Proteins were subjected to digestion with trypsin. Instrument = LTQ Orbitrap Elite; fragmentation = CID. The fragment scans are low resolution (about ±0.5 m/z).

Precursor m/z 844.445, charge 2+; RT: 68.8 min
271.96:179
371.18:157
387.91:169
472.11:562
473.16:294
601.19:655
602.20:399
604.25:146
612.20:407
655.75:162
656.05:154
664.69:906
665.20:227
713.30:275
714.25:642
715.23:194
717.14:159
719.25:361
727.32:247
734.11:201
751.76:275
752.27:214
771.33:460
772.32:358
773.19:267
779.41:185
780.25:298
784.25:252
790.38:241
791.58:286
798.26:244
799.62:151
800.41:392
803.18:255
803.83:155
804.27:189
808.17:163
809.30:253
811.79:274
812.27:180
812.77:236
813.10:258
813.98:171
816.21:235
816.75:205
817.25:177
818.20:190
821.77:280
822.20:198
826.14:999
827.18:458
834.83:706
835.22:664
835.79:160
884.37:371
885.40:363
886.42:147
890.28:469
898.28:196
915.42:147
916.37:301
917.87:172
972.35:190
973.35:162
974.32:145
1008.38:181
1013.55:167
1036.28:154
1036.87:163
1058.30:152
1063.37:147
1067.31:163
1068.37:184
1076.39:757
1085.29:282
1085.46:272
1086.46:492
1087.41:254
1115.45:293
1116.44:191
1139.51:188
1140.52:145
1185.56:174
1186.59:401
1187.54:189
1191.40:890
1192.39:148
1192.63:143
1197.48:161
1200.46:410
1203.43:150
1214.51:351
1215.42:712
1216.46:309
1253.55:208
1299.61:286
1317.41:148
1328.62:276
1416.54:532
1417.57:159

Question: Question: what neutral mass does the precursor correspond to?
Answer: Result 1686.875 Da; calc: (m/z − 1.00728) × 2.

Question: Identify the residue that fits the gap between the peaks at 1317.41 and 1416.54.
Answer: Here the gap is 99.13, a match for valine (V) with its residue mass of 99.07.

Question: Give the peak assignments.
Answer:
271.96	y(2)
371.18	y(3)
727.32	y(6)
890.28	y(7)
1076.39	y(9)
1191.40	y(10)
1328.62	y(11)
664.69	y(11)²⁺
714.25	y(12)²⁺
798.26	b(7)
1317.41	b(11)
1416.54	b(12)
972.35	y(8)-NH3
780.25	b(7)-H2O
1058.30	b(9)-H2O
612.20	y(5) or b(5)
835.22	p-H2O²⁺
1192.39	y(10)+i
1417.57	b(12)+i

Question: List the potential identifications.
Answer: LFVHDSVYDQLVPR
Probability: 99%

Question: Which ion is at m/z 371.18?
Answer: m/z 371.18 is due to y(3), that is, the last 3 residues (VPR), charge 1+.

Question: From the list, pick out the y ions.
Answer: y2, y3, y6, y7, y9, y10, y11 and y12.